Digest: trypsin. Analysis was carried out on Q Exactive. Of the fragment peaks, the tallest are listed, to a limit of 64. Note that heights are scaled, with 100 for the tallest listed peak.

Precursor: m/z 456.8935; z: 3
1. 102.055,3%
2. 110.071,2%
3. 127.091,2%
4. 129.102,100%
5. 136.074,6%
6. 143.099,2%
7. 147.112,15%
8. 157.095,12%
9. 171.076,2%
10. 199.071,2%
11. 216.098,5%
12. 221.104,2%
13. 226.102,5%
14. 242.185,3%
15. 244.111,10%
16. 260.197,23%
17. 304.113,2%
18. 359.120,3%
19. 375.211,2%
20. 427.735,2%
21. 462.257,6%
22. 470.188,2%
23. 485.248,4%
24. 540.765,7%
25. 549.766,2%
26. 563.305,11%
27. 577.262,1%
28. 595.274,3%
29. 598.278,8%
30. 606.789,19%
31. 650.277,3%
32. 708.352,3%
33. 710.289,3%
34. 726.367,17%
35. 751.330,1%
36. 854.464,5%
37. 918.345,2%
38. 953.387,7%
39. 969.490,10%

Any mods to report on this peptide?
No, there is none to report.

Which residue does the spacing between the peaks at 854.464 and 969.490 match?
The gap amounts to 115.026; the matching residue is aspartate (D) at residue mass 115.027.

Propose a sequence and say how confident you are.
GVNEDKYTSDLK (confidence 99%)

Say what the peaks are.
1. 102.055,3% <E immonium>
2. 110.071,2% <?>
3. 127.091,2% <?>
4. 129.102,100% <a(2)>
5. 136.074,6% <Y immonium>
6. 143.099,2% <?>
7. 147.112,15% <y(1)>
8. 157.095,12% <b(2)>
9. 171.076,2% <?>
10. 199.071,2% <?>
11. 216.098,5% <?>
12. 221.104,2% <?>
13. 226.102,5% <?>
14. 242.185,3% <y(2)-18>
15. 244.111,10% <?>
16. 260.197,23% <y(2)>
17. 304.113,2% <internal-TSD>
18. 359.120,3% <internal-NED>
19. 375.211,2% <?>
20. 427.735,2% <y(7)^2>
21. 462.257,6% <y(4)>
22. 470.188,2% <?>
23. 485.248,4% <y(8)^2>
24. 540.765,7% <y(9)-18^2>
25. 549.766,2% <y(9)^2>
26. 563.305,11% <y(5)>
27. 577.262,1% <?>
28. 595.274,3% <?>
29. 598.278,8% <y(10)-17^2>
30. 606.789,19% <y(10)^2>
31. 650.277,3% <?>
32. 708.352,3% <y(6)-18>
33. 710.289,3% <?>
34. 726.367,17% <y(6)>
35. 751.330,1% <?>
36. 854.464,5% <y(7)>
37. 918.345,2% <?>
38. 953.387,7% <?>
39. 969.490,10% <y(8)>